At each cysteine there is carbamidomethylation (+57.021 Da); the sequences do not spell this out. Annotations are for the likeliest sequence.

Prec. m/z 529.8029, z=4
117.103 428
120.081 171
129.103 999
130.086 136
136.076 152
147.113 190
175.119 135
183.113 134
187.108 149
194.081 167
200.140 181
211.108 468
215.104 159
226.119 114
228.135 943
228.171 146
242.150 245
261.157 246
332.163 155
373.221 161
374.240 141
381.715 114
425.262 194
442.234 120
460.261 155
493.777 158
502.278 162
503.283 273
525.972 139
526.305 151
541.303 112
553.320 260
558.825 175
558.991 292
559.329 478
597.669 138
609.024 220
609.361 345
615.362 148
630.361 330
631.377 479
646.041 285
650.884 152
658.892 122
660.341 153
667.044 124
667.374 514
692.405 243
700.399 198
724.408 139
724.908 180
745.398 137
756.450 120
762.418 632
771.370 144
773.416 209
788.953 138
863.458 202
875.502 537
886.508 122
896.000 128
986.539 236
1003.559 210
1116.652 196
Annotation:
ion	m/z
y1	147.113
y2	261.157
y3	374.240
y4	503.283
y5	631.377
y6	762.418
y6^2	381.715
y7	875.502
y8	1003.559
y8^2	502.278
y9	1116.652
y9^2	558.825
y10^2	615.362
y11^2	650.884
y12^2	724.408
y13^3	525.972
y14^3	558.991
y16^3	630.361
b2	228.135
b4	442.234
b5	541.303
y1-18	129.103
y1-17	130.086
y6-17	745.398
y8-17	986.539
y8-17^2	493.777
y12-64^2	692.405
y15-18^2	886.508
b2-17	211.108
b15-17^2	863.458
a2	200.140
internal VD-28	187.108
internal VD	215.104
internal VK	228.171
internal LQ	242.150
internal M(+15.99)AI	332.163
internal KM(+15.99)AI	460.261
y13^3 M+1	526.305
y14^3 M+1	559.329
y12^2 M+1	724.908
Proposed peptides:
1. VQVDVKM(+15.99)AILQIMKELNK (confidence 0.99)
PTMs: oxidation on M7
Theoretical neutral mass: 2115.1796 Da
Matched intensity: 69%
Cleavages seen: 15 of 17
Protein match: Transcription intermediary factor 1-beta (TRIM28, Q13263)
Observed mass: 2115.182 Da
Stretches of unproven order: V1-Q2, V3-D4

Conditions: Derived from Homo sapiens. Protease: trypsin. The method of fragmentation was HCD.